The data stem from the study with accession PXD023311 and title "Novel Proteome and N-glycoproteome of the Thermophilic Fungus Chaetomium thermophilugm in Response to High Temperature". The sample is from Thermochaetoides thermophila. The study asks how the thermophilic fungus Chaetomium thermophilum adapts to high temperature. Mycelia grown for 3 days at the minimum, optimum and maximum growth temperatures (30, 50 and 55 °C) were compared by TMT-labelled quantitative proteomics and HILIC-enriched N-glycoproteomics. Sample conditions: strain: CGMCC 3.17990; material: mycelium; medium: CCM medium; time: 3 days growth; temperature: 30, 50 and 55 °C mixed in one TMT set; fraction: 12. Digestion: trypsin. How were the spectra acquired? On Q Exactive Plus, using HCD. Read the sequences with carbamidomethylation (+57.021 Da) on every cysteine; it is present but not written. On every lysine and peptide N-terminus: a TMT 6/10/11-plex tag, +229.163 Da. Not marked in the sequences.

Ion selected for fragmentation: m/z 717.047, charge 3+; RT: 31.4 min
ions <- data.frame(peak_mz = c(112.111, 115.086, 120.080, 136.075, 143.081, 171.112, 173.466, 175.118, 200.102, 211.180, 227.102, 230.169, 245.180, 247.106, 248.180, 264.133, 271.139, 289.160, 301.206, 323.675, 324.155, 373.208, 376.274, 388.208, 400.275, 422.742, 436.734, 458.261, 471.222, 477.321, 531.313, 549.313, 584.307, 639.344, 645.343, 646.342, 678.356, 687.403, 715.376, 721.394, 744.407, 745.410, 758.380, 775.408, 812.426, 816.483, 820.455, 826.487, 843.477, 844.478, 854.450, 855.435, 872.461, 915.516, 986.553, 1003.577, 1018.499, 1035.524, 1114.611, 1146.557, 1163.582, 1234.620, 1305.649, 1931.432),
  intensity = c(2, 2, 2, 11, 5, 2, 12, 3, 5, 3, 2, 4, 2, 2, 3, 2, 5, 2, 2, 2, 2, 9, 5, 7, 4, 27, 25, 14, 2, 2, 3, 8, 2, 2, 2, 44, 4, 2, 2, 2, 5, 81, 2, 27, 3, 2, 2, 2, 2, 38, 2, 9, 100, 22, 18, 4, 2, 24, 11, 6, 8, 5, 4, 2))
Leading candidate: AVMDVVAAQYPPEFLNR (99%)
Mods: only the fixed ones
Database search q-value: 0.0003
Protein: Putative heat shock protein (CTHT_0058070, G0SCQ6)
Position in protein: 669-685
Precursor neutral mass: 2148.119 Da
Residues the ladder does not order: F14-L15
Matched peaks: 115.09 (int. AA-CO) | 120.08 (immonium F) | 136.08 (immonium Y) | 143.08 (int. AA) | 171.11 (int. VA) | 175.12 (y1) | 200.10 (int. AQ) | 227.10 (int. PE) | 230.17 (cleaved tag) | 271.14 (int. AAQ) | 289.16 (y2) | 301.21 (b1) | 324.16 (int. PPE) | 388.21 (y6++) | 400.28 (b2) | 436.73 (y7++) | 471.22 (int. PPEF) | 531.31 (b3) | 549.31 (y4) | 584.31 (int. PPEFL) | 646.34 (b4) | 678.36 (y5) | 745.41 (b5) | 758.38 (y6-NH3) | 775.41 (y6) | 816.48 (a6) | 844.48 (b6) | 854.45 (y7-H2O) | 855.44 (y7-NH3) | 872.46 (y7) | 915.52 (b7) | 986.55 (b8) | 1018.50 (y8-NH3) | 1035.52 (y8) | 1114.61 (b9) | 1146.56 (y9-NH3) | 1163.58 (y9) | 1234.62 (y10) | 1305.65 (y11)